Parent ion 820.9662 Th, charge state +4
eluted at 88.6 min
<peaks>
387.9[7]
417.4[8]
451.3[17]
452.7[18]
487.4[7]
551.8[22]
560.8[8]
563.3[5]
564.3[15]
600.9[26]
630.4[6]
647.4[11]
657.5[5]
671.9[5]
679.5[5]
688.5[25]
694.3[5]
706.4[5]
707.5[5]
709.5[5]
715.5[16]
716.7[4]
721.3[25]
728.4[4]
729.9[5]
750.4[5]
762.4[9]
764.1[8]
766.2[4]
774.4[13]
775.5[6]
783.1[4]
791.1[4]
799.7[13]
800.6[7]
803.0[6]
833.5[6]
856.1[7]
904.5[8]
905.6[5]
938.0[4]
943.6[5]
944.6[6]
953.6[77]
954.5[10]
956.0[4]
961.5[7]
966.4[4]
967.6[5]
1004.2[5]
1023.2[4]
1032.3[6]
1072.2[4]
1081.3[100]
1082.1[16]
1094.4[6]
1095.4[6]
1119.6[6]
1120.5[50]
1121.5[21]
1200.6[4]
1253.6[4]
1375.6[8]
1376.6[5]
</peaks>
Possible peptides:
1. (tmtpro)-TQLWASEPGTPPLPTSLPSQNPILK(tmtpro)	99%
Precursor error: -0.2 ppm; Share of listed intensity explained: 61%; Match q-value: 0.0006; From protein: Serrate RNA effector molecule homolog (SRRT, Q9BXP5); Organism: Homo sapiens; Precursor neutral mass: 3279.836 Da
Ions assigned: y18++ (1081.3), y15++ (953.6), b7 (1120.5), y8++ (600.9), b10++ (688.5), b7 M+1 (1121.5), b5++ (452.7), y1 (451.3), y2 (564.3), y4 (774.4), b3 (647.4), b4++ (417.4), b7++ (560.8), b10 (1375.6), b5 (904.5), y4++ (387.9), y4 M+1 (775.5), b4 (833.5), y9++ (657.5), b10 M+1 (1376.6), b5 M+1 (905.6), y16++ (1004.2), y8 (1200.6)

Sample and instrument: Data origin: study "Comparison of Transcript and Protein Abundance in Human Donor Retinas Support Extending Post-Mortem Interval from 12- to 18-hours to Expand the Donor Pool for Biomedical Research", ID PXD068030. Species: Homo sapiens. Sample details: material: retina (macular punch inferior to fovea); mixed in multiplex: post-mortem interval 12 h and 18 h, 7 donors; fraction: high pH fraction 31% acetonitrile. Digested with trypsin. Spectra were acquired by CID fragmentation; the instrument was Orbitrap Eclipse. Low-resolution MS/MS; allow 0.5 m/z on fragment masses.